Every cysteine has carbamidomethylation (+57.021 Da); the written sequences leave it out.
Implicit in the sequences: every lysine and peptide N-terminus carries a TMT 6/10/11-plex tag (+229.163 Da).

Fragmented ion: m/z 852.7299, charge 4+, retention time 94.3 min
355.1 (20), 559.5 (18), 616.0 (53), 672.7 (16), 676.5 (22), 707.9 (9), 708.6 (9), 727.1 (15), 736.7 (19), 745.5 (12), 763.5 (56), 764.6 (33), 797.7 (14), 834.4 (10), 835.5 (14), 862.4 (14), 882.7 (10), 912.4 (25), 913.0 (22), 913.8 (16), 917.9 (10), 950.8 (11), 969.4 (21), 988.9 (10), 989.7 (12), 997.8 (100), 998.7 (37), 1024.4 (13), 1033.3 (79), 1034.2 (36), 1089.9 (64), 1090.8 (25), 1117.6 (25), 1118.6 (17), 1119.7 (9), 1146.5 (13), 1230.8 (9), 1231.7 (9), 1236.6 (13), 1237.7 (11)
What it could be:
1. LGYLSPEQILAGLTEKPDDNHVILTGR, 0.99
PTMs: only the fixed ones; Elemental formula: C147[13C]8H253N37[15N]2O46; Precursor mass error: +1.1 ppm; From protein: Cob(I)yrinic acid a,c-diamide adenosyltransferase (Synpcc7942_0957, Q31PN2); Protein positions: 153-179; Organism: Synechococcus elongatus; Order taken from the database: L1-L4, P6-E7, P17-H21, I23-R27
Peaks accounted for: 997.8 [y16^2], 1033.3 [y17^2], 1089.9 [y18^2], 763.5 [b5], 616.0 [b9^2], 764.6 [b5+i], 1117.6 [b8], 912.4 [y14^2], 676.5 [b4], 969.4 [y15^2], 736.7 [b12^2], 559.5 [y5], 1118.6 [b8+i], 672.7 [b10^2], 727.1 [y18^3], 797.7 [y12^2], 862.4 [y13^2], 1146.5 [y19^2], 1236.6 [y11], 1024.4 [y9 or y17-H2O^2], 745.5 [b5-H2O], 989.7 [b7], 950.8 [b22^3], 1237.7 [y11+i], 882.7 [y22^3], 917.9 [b21^3], 1230.8 [b9]

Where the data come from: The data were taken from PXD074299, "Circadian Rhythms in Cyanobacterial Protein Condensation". This sample is of Synechococcus elongatus PCC 7942 = FACHB-805 origin. Conditions of this sample: strain: PCC 7942; time: dawn; extract: insoluble pellet fraction. The proteins underwent trypsin digestion. Measured on Orbitrap Fusion Lumos (CID). Expect fragment mass errors of up to 0.5 m/z.